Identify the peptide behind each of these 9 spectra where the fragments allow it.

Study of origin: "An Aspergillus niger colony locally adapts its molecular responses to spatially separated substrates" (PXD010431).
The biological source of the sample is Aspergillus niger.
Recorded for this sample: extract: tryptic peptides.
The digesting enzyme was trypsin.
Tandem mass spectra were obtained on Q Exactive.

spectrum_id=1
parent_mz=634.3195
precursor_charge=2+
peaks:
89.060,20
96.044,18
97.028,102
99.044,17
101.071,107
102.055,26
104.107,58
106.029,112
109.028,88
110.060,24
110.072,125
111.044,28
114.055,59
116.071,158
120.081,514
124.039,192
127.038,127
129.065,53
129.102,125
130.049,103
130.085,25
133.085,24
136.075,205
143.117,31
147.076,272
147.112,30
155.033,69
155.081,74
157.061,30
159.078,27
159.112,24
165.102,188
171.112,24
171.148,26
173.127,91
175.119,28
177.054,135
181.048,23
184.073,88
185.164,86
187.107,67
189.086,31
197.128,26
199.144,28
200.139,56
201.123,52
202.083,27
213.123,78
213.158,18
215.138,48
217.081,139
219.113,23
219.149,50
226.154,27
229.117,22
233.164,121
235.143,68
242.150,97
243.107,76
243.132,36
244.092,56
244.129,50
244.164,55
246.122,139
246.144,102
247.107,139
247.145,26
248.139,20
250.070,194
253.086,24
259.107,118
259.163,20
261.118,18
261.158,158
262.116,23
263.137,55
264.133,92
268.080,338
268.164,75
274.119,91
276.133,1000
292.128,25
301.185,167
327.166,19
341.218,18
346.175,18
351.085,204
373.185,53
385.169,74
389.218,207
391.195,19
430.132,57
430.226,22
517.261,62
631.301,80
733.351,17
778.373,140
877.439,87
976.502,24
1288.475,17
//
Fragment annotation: 147.112 [y1], 244.164 [y2], 301.185 [y3], 430.226 [y4], 517.261 [y5], 631.301 [y6], 778.373 [y7], 877.439 [y8], 976.502 [y9], 292.128 [b2], 391.195 [b3], 129.102 [y1-H2O], 130.085 [y1-NH3], 226.154 [y2-H2O], 274.119 [b2-H2O], 373.185 [b3-H2O], 101.071 [a1], 264.133 [a2], 102.055 [imm E], 120.081 [imm F], 136.075 [imm Y]
Top hit: QYVVFNSEGPK - very strong, 99%
Calculated monoisotopic mass: 1266.6245 Da
Bonds covered: 9 of 10
Measured neutral mass: 1266.624 Da
Peptide ends: one end was not made by the enzyme

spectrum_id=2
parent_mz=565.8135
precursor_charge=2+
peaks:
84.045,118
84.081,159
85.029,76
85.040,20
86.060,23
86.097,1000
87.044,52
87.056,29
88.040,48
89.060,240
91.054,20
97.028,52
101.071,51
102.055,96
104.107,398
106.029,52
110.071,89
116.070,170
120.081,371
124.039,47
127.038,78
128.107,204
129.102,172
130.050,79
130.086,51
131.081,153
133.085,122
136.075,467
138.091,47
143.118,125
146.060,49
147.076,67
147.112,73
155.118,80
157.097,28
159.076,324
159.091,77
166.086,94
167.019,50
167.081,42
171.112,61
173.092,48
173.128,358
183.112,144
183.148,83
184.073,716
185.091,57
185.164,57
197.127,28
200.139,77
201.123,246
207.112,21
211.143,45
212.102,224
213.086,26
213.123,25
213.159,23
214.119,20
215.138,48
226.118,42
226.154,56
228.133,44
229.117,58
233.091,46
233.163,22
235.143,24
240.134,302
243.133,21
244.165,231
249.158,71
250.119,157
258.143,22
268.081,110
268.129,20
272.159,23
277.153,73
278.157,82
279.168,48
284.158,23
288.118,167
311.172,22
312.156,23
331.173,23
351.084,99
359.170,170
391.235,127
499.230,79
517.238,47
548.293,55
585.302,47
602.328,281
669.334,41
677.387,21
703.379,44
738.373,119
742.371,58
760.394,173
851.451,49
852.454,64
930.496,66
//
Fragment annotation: 147.112 [y1], 244.165 [y2], 391.235 [y3], 602.328 [y5], 703.379 [y6], 760.394 [y7], 930.496 [y9], 201.123 [b2], 258.143 [b3], 129.102 [y1-H2O], 130.086 [y1-NH3], 226.154 [y2-H2O], 585.302 [y5-NH3], 183.112 [b2-H2O], 240.134 [b3-H2O], 173.128 [a2], 228.133 [int. GLG], 272.159 [int. TGL], 359.170 [int. PNF], 84.081 [imm K-NH3], 86.097 [imm L/I], 87.056 [imm N], 120.081 [imm F]
Top hit: VTGLGTPNFPK - very strong, 99%
Calculated monoisotopic mass: 1129.6132 Da
Bonds covered: 8 of 10
Measured neutral mass: 1129.612 Da
Peptide ends: one end was not made by the enzyme

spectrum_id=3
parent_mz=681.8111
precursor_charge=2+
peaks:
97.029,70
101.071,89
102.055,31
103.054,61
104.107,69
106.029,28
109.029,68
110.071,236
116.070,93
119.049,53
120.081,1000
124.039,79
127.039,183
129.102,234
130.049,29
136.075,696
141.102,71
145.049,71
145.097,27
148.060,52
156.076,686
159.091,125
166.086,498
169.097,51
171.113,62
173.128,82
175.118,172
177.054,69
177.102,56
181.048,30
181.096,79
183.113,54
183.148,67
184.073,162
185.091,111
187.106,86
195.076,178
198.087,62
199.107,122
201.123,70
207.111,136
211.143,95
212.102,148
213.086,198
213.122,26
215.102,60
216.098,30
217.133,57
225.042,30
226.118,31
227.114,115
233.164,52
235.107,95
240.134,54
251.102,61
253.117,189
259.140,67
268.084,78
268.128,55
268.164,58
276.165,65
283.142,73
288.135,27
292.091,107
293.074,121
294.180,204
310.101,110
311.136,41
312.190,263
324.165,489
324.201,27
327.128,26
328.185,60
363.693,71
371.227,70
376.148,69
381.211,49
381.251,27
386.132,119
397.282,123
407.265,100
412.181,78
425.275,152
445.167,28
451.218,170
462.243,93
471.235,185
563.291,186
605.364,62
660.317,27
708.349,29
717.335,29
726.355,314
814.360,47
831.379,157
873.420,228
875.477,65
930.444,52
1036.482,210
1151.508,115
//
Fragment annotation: 175.118 [y1], 276.165 [y2], 462.243 [y3], 563.291 [y4], 726.355 [y5], 873.420 [y6], 1036.482 [y7], 1151.508 [y8], 212.102 [b2], 327.128 [b3], 259.140 [y2-NH3], 708.349 [y5-H2O], 195.076 [b2-NH3], 310.101 [b3-NH3], 376.148 [int. PDY], 412.181 [int. FYT], 120.081 [imm F], 136.075 [imm Y], 159.091 [imm W]
Top hit: NPDYFYTWTR - very strong, 99%
Calculated monoisotopic mass: 1361.6041 Da
Bonds covered: 8 of 9
Measured neutral mass: 1361.608 Da
Peptide ends: one end was not made by the enzyme

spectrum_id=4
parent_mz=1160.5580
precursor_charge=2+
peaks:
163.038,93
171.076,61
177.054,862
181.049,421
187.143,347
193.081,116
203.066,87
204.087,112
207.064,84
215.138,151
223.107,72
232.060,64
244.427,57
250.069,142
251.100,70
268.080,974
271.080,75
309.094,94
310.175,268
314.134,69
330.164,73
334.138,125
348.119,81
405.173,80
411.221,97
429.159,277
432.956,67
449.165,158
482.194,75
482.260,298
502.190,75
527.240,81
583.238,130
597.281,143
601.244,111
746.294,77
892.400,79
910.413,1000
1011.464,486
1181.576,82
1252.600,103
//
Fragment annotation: 310.175 [y2], 411.221 [y3], 482.260 [y4], 597.281 [y5], 910.413 [y8], 1011.464 [y9], 1181.576 [y11], 1252.600 [y12], 215.138 [b2], 330.164 [b3], 892.400 [y8-H2O], 187.143 [a2], 314.134 [int. PSE], 429.159 [int. PSED], 601.244 [int. PSEDAT]
Top hit: TLDSYTALSDAGITPSEDATYK picked at isotope +1 - strong, 90%
Calculated monoisotopic mass: 2318.0802 Da
Bonds covered: 10 of 21
Measured neutral mass: 2319.101 Da (M+1 peak)

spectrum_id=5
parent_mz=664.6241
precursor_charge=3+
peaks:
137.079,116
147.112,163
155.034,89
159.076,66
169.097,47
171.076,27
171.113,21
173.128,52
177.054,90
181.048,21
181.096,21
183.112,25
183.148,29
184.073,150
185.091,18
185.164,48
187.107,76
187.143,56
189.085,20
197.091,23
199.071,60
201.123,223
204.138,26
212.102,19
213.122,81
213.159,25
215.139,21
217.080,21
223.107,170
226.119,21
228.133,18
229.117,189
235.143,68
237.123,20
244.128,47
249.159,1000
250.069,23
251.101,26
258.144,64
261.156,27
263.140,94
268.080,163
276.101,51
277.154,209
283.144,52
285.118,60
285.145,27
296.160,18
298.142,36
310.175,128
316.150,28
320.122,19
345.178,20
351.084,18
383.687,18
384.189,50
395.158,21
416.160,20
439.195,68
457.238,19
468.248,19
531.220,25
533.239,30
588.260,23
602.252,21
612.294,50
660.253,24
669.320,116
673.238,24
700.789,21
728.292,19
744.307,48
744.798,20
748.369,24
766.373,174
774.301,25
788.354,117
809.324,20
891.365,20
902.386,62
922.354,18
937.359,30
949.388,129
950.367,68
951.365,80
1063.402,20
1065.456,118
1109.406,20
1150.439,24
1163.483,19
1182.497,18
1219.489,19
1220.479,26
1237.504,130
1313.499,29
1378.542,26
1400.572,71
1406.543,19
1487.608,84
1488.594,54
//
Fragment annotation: nothing assigned
Top hit: unknown
Measured neutral mass: 1990.850 Da

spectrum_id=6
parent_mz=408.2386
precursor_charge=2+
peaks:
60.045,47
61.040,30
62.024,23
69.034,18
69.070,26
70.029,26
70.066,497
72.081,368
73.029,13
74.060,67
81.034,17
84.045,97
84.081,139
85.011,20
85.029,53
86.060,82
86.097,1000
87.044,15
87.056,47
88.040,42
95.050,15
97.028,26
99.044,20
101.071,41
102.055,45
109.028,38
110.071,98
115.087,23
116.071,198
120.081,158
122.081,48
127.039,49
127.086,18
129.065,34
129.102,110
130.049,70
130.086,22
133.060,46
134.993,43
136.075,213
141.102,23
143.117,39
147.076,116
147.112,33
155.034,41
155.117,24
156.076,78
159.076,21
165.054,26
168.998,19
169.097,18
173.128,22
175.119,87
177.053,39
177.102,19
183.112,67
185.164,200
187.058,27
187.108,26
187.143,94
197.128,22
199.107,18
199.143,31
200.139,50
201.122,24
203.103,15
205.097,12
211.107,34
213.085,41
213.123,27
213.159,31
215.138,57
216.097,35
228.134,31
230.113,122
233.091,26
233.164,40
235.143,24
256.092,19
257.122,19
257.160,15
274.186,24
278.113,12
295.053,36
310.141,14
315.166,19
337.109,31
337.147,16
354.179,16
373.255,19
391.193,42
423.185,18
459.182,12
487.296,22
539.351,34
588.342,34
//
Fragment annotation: 175.119 [y1], 274.186 [y2], 373.255 [y3], 487.296 [y4], 588.342 [y5], 228.134 [b2], 257.160 [y2-NH3], 211.107 [b2-NH3], 200.139 [a2], 315.166 [int. TNV], 72.081 [imm V], 74.060 [imm T], 86.097 [imm L/I], 87.056 [imm N]
Top hit: LNTNVVR - weak, 60%
Measured neutral mass: 814.463 Da

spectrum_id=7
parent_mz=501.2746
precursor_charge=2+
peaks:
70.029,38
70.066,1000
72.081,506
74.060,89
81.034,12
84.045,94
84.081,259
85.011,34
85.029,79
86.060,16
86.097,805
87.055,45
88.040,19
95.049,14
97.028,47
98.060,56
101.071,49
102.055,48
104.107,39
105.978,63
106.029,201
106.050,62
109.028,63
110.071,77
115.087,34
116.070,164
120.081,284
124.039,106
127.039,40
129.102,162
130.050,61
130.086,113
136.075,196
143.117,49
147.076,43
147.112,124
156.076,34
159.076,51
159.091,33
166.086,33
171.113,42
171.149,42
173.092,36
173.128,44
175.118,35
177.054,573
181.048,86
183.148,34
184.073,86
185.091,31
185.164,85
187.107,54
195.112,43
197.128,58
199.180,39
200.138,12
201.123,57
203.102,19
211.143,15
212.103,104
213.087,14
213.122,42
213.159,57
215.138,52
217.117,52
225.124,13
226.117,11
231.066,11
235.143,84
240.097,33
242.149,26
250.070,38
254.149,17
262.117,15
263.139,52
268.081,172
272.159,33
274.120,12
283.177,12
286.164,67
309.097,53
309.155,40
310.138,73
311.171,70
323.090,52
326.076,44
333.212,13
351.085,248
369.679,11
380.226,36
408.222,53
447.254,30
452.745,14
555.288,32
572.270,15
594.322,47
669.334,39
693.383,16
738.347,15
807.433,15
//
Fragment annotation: 147.112 [y1], 333.212 [y3], 447.254 [y4], 594.322 [y5], 693.383 [y6], 807.433 [y7], 452.745 [y8 2+], 195.112 [b2], 309.155 [b3], 408.222 [b4], 555.288 [b5], 669.334 [b6], 129.102 [y1-H2O], 130.086 [y1-NH3], 738.347 [b7-H2O], 380.226 [a4], 311.171 [int. PNV], 70.066 [imm P], 72.081 [imm V], 84.081 [imm K-NH3], 87.055 [imm N], 120.081 [imm F]
Top hit: PPNVFNSVK - strong, 90%
Calculated monoisotopic mass: 1000.5342 Da
Bonds covered: 7 of 8
From protein: Probable endo-xylogalacturonan hydrolase A (xghA, A2QK83)
Measured neutral mass: 1000.535 Da
Peptide ends: one end was not made by the enzyme

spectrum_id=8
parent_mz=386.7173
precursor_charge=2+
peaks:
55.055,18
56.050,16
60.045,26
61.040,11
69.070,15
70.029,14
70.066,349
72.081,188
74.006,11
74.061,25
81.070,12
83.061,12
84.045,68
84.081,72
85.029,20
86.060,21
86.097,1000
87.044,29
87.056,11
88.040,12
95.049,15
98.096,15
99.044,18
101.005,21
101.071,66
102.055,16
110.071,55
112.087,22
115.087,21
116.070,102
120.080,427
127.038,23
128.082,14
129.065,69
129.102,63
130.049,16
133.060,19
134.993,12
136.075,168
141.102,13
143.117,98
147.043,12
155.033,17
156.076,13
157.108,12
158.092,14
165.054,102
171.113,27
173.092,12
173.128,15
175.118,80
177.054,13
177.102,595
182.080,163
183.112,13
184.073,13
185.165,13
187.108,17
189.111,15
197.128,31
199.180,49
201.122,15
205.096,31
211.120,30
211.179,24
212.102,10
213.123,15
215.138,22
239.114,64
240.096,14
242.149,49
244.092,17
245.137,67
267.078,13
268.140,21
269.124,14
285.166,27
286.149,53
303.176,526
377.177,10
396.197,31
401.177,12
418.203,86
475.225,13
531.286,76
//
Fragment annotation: 175.118 [y1], 303.176 [y2], 418.203 [y3], 531.286 [y4], 129.065 [b2], 242.149 [b3], 157.108 [y1-H2O], 158.092 [y1-NH3], 285.166 [y2-H2O], 286.149 [y2-NH3], 401.177 [y3-NH3], 101.071 [a2], 84.045 [imm Q-NH3], 86.097 [imm L/I], 88.040 [imm D], 112.087 [imm R-NH3]
Top hit: AGLLDQR - strong, 95%
Calculated monoisotopic mass: 771.4239 Da
Bonds covered: 5 of 6
Measured neutral mass: 771.420 Da
Peptide ends: one end was not made by the enzyme

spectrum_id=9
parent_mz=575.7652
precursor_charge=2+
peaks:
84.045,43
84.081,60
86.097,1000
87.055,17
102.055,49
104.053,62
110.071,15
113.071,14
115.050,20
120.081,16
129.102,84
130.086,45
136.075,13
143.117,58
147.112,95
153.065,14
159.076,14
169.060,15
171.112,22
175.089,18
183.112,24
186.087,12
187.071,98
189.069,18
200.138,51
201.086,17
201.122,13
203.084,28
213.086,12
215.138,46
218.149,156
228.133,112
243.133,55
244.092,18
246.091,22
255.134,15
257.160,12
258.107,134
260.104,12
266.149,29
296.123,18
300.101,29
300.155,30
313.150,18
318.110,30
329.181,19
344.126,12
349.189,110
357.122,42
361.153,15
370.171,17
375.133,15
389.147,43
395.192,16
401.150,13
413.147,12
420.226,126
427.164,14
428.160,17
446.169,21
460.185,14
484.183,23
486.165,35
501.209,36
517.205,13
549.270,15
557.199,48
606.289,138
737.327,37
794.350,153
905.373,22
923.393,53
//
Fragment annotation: 147.112 [y1], 218.149 [y2], 349.189 [y3], 420.226 [y4], 549.270 [y5], 606.289 [y6], 737.327 [y7], 794.350 [y8], 923.393 [y9], 115.050 [b2], 228.133 [b3], 129.102 [y1-H2O], 130.086 [y1-NH3], 201.122 [y2-NH3], 87.055 [a2], 200.138 [a3], 143.117 [int. GL-CO], 159.076 [int. EG-CO], 169.060 [int. EG-H2O], 171.112 [int. GL], 175.089 [int. AM-CO], 187.071 [int. EG], 189.069 [int. GM], 201.086 [int. EA], 203.084 [int. AM], 215.138 [int. LE-CO], 243.133 [int. LE], 246.091 [int. GMG], 258.107 [int. GEA], 300.101 [int. EGM-H2O], 300.155 [int. GLE], 318.110 [int. EGM], 375.133 [int. EGMG], 389.147 [int. MGEA], 84.045 [imm E-H2O], 84.081 [imm K-NH3], 86.097 [imm L/I], 102.055 [imm E], 104.053 [imm M]
Top hit: GGLEGMGEAMAK - very strong, 99%
Calculated monoisotopic mass: 1149.5158 Da
Bonds covered: 10 of 11
Measured neutral mass: 1149.516 Da
Peptide ends: one end was not made by the enzyme